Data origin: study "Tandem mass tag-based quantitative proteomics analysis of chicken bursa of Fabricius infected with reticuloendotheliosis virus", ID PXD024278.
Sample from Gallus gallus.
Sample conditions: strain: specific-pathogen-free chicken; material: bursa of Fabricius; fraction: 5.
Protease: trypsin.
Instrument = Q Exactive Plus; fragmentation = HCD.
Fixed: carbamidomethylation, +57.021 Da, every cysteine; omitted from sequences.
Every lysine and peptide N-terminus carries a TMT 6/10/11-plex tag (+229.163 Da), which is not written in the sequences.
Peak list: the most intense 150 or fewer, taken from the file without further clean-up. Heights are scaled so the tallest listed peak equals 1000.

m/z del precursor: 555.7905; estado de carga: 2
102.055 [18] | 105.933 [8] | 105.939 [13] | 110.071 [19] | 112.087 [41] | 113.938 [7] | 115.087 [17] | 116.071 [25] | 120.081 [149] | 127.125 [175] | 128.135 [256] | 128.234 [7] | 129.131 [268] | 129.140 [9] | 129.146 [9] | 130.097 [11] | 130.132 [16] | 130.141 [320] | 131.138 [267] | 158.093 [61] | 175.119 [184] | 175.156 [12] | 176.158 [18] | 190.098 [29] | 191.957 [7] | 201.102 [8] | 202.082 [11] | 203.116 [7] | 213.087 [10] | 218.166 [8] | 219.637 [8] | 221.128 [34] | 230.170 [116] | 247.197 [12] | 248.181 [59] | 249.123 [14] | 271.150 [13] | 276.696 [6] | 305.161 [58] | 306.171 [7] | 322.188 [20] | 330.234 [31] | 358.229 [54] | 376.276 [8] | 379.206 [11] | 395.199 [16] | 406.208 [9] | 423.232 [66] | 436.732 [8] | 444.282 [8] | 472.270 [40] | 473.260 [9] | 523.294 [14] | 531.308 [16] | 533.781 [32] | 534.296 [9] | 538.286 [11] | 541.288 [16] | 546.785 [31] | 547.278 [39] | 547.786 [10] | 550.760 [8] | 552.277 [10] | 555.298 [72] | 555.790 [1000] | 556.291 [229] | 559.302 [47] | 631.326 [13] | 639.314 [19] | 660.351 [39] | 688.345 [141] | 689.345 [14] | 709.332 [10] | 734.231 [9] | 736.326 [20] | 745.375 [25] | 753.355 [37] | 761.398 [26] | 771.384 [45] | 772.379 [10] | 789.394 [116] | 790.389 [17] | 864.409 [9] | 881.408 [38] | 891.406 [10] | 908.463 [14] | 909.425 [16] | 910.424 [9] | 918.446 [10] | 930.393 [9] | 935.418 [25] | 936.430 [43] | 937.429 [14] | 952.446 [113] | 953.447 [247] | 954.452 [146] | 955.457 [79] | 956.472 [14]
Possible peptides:
1. QNSETFR 99%
PTMs: only the fixed ones
Calculated mass: 1109.5668 Da
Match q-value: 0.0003
Protein: FYVE, RhoGEF and PH domain containing 3 (FGD3, A0A1D5NVP9)
Protein positions: 684-690
Protein's organism: Gallus gallus
Precursor neutral mass: 1109.566 Da
Assigned peaks:
102.055,immonium E
112.087,immonium R-NH3
120.081,immonium F
127.125,tag reporter
128.135,tag reporter
129.131,tag reporter
129.140,tag reporter
129.146,tag reporter
130.132,tag reporter
130.141,tag reporter
131.138,tag reporter
158.093,y1-NH3
175.119,y1
202.082,internal NS
221.128,internal TF-CO
230.170,tag ion
249.123,internal TF
305.161,y2-NH3
322.188,y2
330.234,a1
358.229,b1
406.208,y3-NH3
423.232,y3
444.282,a2
472.270,b2
531.308,a3
541.288,b3-H2O
546.785,precursor-H2O^2
547.278,precursor-NH3^2
552.277,y4
555.790,precursor^2
556.291,precursor^2 13C
559.302,b3
639.314,y5
660.351,a4
688.345,b4
689.345,b4 13C
736.326,y6-NH3
753.355,y6
761.398,a5
771.384,b5-H2O
789.394,b5
918.446,b6-H2O